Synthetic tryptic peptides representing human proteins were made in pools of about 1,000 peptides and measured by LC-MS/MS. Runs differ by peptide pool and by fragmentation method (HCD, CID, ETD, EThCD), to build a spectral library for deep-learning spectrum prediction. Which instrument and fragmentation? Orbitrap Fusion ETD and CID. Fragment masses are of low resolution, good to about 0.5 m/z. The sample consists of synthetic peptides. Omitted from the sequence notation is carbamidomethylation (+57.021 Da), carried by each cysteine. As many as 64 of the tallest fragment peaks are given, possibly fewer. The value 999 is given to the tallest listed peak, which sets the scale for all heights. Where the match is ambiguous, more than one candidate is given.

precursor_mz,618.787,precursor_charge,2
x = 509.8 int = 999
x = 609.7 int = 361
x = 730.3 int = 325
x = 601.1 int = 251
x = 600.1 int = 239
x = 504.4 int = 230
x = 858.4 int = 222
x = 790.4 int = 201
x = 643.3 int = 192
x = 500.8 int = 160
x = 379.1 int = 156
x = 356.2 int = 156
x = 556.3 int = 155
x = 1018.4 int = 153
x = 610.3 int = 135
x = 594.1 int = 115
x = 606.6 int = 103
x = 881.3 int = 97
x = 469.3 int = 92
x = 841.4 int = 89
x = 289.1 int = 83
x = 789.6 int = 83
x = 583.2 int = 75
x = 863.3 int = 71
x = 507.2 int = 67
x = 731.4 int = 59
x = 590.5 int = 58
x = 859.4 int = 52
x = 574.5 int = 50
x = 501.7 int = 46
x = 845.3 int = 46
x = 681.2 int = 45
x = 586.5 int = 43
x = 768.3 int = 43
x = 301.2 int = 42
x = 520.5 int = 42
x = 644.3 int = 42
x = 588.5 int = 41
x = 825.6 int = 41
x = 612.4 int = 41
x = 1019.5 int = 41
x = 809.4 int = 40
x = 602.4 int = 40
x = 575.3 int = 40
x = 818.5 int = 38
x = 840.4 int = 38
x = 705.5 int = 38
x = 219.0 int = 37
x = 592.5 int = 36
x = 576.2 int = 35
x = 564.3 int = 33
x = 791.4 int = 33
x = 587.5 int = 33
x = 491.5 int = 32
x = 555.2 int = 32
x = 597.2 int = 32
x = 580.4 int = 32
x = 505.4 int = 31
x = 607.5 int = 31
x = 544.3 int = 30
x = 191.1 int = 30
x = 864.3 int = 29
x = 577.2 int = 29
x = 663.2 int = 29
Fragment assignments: a2 191.1; b2 219.0; y3 356.2; b3 379.1; y4 469.3; y9-18(2+) 500.8; b4 507.2; y9(2+) 509.8; y5 556.3; y10(2+) 583.2; b5 594.1; precursor-18(2+) 609.7; y6 643.3; y6 isotope 644.3; b6-18 663.2; b6 681.2; y7 730.3; y7 isotope 731.4; b7 768.3; y8-18 840.4; y8-17 841.4; y8 858.4; y8 isotope 859.4; b8-18 863.3; b8 881.3; y9 1018.4; y9 isotope 1019.5
Leading candidate: AFCQSSSLTVH - confident, 99%
PTMs: only the fixed ones | Formula: C52H81N15O18S | Theoretical neutral mass: 1235.5605 Da | Bond coverage: 8 of 10 | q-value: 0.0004 | Termini: one end was not made by the enzyme | Order taken from the database: T9-H11